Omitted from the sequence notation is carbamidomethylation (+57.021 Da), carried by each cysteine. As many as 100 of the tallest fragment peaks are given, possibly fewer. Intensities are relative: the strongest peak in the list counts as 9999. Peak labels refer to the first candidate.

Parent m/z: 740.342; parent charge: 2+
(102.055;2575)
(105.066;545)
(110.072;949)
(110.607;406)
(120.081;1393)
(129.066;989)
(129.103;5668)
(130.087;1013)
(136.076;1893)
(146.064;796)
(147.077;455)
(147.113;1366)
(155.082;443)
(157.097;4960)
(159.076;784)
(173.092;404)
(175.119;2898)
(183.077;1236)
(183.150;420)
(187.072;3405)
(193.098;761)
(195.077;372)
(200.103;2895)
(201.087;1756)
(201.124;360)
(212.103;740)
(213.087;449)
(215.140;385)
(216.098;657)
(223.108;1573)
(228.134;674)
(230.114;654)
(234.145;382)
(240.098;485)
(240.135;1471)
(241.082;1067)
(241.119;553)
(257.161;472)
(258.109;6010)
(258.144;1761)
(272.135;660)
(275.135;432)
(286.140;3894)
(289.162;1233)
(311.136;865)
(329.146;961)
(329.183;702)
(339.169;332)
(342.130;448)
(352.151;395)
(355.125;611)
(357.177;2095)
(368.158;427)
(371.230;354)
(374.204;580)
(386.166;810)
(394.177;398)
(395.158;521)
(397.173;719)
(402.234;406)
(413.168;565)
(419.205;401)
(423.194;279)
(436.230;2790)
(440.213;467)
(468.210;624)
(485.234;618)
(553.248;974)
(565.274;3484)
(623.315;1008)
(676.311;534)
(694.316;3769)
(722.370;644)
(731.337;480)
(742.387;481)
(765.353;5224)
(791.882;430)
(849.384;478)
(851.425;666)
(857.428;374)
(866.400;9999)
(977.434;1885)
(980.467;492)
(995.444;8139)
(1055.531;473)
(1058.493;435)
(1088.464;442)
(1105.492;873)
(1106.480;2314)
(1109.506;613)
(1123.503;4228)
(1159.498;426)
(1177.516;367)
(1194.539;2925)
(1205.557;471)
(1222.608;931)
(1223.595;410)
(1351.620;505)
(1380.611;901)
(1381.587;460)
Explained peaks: y1 +R (175.119), y2 +N (289.162), y3 +F (436.230), y4 +E (565.274), y5 +E (694.316), y6 +A (765.353), y7 +T (866.400), y8 +E (995.444), y9 +Q (1123.503), y10 +A (1194.539), y12 +GE (1380.611), b2 +VG (157.097), b3 +E (286.140), b4 +A (357.177), b5 +Q (485.234), y2-NH3 (272.135), y3-NH3 (419.205), y5-H2O (676.311), y8-H2O (977.434), y9-H2O (1105.492), y9-NH3 (1106.480), y9-H2O++ (553.248), y10-NH3 (1177.516), b4-H2O (339.169), b5-NH3 (468.210), a2 (129.103), a3 (258.144), a4 (329.183), parent-H2O++ (731.337), int(TA-H2O) (155.082), int(GE-CO) (159.076), int(TA) (173.092), int(EA-H2O) (183.077), int(GE) (187.072), int(AQ) (200.103), int(EA) (201.087), int(QE-CO) (230.114), int(QE-H2O) (240.098), int(QE) (258.109), int(EAQ-H2O) (311.136), int(EAQ) (329.146), int(GEAQ) (386.166), imm. E (102.055), imm. F (120.081)
Best candidate: VGEAQETAEEFNR (almost certain)
Mods: none; Monoisotopic mass: 1478.6638 Da; Explained intensity: 74%; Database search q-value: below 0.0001; Protein match: Cyclin-D1-binding protein 1 (Ccndbp1, Q3TVC7); Location: 34-46; Measured neutral mass: 1478.669 Da; Order not fixed by the main ion series: none
Likely also present: KELEEEVSNFQK, 2+, precursor 740.37. Ions: y1 (147.113), b3 (371.230), y5 (623.315), y7 (851.425), b7 (857.428), y8 (980.467), y9 (1109.506)

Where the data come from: The sample was taken from Mus musculus. The sample: genotype: wild type. Peptides were produced with trypsin as the protease. Fragmentation method: HCD.